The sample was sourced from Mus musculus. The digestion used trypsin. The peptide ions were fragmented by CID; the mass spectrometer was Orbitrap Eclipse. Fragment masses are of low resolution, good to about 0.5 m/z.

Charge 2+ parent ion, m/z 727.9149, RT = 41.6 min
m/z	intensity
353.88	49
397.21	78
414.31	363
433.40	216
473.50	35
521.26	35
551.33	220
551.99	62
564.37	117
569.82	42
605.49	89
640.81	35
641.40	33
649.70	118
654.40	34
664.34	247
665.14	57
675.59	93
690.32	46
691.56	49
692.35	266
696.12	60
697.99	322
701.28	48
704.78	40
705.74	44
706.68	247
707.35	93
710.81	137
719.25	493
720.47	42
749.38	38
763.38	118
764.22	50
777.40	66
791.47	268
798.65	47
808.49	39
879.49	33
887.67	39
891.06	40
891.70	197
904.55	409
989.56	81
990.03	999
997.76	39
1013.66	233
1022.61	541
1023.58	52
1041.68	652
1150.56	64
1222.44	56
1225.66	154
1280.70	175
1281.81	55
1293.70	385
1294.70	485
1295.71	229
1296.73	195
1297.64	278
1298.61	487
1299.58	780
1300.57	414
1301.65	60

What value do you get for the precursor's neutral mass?
(m/z − 1.00728) × 2 = 1453.815 Da.

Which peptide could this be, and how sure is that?
[TMTpro]-QMQVLHPAAR
Est. probability: 99%

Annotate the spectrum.
414.31 y4 | 551.33 y5 | 763.38 y7 | 891.70 y8 | 1022.61 y9 | 433.40 b1 | 564.37 b2 | 692.35 b3 | 791.47 b4 | 904.55 b5 | 1041.68 b6 | 605.49 b8(2+) | 1280.70 b9 | 397.21 y4-NH3 | 887.67 b5-NH3 | 1013.66 a6 | 664.34 y6 or a3 | 719.25 precursor-H2O(2+) | 764.22 y7 13C | 1281.81 b9 13C

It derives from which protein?
T-complex protein 1 subunit delta (Cct4, P80315), residues 80 to 89.

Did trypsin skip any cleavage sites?
Zero missed sites.

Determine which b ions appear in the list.
b1, b2, b3, b4, b5, b6, b8 and b9.

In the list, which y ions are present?
y4, y5, y7, y8 and y9.